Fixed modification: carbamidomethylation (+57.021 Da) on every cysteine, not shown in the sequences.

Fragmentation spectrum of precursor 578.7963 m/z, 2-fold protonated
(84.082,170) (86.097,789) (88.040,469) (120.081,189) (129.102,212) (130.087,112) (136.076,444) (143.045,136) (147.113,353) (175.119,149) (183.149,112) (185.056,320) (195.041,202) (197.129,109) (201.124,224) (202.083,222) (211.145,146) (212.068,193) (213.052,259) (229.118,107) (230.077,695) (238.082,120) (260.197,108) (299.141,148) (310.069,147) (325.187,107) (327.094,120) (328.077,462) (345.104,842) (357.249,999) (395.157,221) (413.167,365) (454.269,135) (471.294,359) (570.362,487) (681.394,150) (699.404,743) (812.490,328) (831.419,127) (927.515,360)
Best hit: DNDLEVNPLK
Confidence in the match: 99%
Also possible: -
Elemental formula: C49H81N13O19
Intensity explained: 78%
Protein: Large ribosomal subunit assembly factor BipA (bipA, A1B997)
Location: 531-540
Stretches of unproven order: D1-N2
Peak assignments: 84.08 (imm(K-NH3)); 86.10 (imm(L/I)); 88.04 (a1); 129.10 (y1-H2O); 130.09 (y1-NH3); 147.11 (y1); 183.15 (internal PL-CO); 201.12 (internal DL-CO); 202.08 (a2); 211.15 (internal PL); 212.07 (b2-H2O); 213.05 (b2-NH3); 229.12 (internal DL); 230.08 (b2); 260.20 (y2); 325.19 (internal NPL); 327.09 (b3-H2O); 328.08 (b3-NH3); 345.10 (b3); 357.25 (y3); 454.27 (y4-NH3); 471.29 (y4); 570.36 (y5); 681.39 (y6-H2O); 699.40 (y6); 812.49 (y7); 927.52 (y8)

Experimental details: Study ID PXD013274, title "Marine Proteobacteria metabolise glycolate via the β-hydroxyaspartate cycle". Taxonomy: Paracoccus denitrificans PD1222. Experimental condition: strain: PD1222; material: cells; time: mid-exponential phase; extract: SDS lysate, tryptic peptides (SP3). Proteins were cut into peptides with trypsin. MS instrument: Q Exactive.